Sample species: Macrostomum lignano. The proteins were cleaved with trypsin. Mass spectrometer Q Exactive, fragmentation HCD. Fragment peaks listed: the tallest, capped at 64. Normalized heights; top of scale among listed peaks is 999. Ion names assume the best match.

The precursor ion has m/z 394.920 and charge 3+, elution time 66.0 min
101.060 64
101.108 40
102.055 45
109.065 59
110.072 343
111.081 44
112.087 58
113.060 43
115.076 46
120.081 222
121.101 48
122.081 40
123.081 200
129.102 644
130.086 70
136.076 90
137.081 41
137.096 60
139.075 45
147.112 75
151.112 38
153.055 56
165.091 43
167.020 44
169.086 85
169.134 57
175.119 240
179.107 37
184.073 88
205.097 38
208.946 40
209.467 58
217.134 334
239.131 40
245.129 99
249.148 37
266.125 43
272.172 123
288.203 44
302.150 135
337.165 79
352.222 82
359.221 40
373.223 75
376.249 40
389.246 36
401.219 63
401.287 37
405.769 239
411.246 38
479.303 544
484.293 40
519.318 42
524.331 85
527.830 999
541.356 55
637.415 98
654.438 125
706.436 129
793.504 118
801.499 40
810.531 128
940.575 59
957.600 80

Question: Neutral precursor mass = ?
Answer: Subtract 1.00728 from the m/z and multiply the result by 3: 1181.738 Da.

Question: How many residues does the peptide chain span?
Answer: 10 residues in total.

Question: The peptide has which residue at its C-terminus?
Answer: Arginine, i.e. R.

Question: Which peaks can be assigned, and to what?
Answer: y1 +R = 175.119 | y2 +P = 272.172 | y4 +IR = 541.356 | y5 +L = 654.438 | y7 +GV = 810.531 | y7(2+) = 405.769 | y8 +F = 957.600 | y8(2+) = 479.303 | y9(2+) +P = 527.830 | y9(3+) = 352.222 | b3 +KPF = 373.223 | y3-NH3 = 411.246 | y4-NH3 = 524.331 | y5-NH3 = 637.415 | y7-NH3 = 793.504 | y8-NH3 = 940.575 | y9-NH3(2+) = 519.318 | a1 = 101.108 | parent-NH3(3+) = 389.246 | internal FG = 205.097 | internal PF-CO = 217.134 | internal PF = 245.129 | internal PFG = 302.150 | internal PFGV = 401.219 | Imm-R-NH3 = 112.087 | Imm-F = 120.081

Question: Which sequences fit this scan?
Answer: KPFGVLIRPR
Assignment confidence: secure, 99%